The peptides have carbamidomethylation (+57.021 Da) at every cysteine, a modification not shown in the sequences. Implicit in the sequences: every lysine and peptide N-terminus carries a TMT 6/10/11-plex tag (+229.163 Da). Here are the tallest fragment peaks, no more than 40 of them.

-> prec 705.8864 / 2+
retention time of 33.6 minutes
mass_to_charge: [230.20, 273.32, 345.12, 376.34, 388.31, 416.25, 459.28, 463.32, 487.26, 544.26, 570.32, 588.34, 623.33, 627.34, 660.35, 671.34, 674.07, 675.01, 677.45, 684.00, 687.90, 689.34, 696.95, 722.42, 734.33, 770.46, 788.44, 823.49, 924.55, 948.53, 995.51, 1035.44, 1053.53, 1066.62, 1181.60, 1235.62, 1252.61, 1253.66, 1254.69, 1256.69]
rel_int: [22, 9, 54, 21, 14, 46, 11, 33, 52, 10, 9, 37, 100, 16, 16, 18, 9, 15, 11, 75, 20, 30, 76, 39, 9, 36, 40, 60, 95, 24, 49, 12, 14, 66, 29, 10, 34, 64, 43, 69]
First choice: DAATTVCSK (confidence 99%)
Modifications: only the fixed ones
Theoretical neutral mass: 1409.7590 Da
Taxon: Homo sapiens
Precursor neutral mass: 1409.758 Da
Assignments: 376.34 = y1, 463.32 = y2, 623.33 = y3, 722.42 = y4, 823.49 = y5, 924.55 = y6, 995.51 = y7, 1066.62 = y8, 345.12 = b1, 416.25 = b2, 487.26 = b3, 588.34 = b4, 689.34 = b5, 788.44 = b6, 948.53 = b7, 1035.44 = b8, 570.32 = b4-H2O, 671.34 = b5-H2O, 770.46 = b6-H2O, 388.31 = a2, 459.28 = a3, 696.95 = p-H2O++

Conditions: Sample source (organism): Homo sapiens. Conditions of this sample: fraction: 18. Protease for the digest: trypsin. Instrument: Orbitrap Fusion Lumos, CID. Fragment m/z values are accurate only to about 0.5.